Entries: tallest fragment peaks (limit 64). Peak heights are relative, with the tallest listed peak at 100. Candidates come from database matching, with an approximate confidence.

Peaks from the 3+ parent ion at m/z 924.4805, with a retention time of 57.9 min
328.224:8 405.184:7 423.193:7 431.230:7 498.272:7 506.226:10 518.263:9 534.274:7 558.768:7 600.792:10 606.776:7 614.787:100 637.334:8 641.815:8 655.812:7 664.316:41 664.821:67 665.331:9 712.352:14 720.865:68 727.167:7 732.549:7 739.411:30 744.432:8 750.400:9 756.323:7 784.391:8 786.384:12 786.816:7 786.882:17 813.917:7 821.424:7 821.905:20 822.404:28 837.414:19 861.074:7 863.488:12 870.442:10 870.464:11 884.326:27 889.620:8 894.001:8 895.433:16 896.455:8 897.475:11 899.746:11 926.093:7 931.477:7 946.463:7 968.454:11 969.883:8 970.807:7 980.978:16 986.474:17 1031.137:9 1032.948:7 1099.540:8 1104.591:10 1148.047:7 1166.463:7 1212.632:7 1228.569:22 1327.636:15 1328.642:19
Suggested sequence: [+42.0106]-ADLRQLMDNEVLMAFTSYATIILT
Confidence in the match: high
Modifications: acetylation on the N-terminus; Calculated mass: 2770.3921 Da; Matched intensity: 59%; Cleavages seen: 9 of 23; Protein's organism: Mus musculus; Neutral mass: 2770.420 Da; Residues the ladder does not order: A1-R4, Q5-L6, D8-E10, T16-T24
Peak labels:
498.272: b4
739.411: b6
870.442: b7
1228.569: b10
614.787: b10++
1327.636: b11
664.316: b11++
720.865: b12++
786.384: b13++
821.905: b14++
895.433: b15++
328.224: y3-H2O
863.488: y8-H2O
968.454: b8-NH3
655.812: b11-NH3++
712.352: b12-NH3++
980.978: b17-NH3++
1148.047: b20-H2O++
664.821: b11++ isotope
786.882: b13++ isotope
822.404: b14++ isotope
1328.642: b11 isotope

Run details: The specimen is from Mus musculus. Recorded for this sample: material: liver; extract: endogenous peptide extract. Proteolytic digestion was not part of the sample preparation. Acquisition was done on timsTOF HT.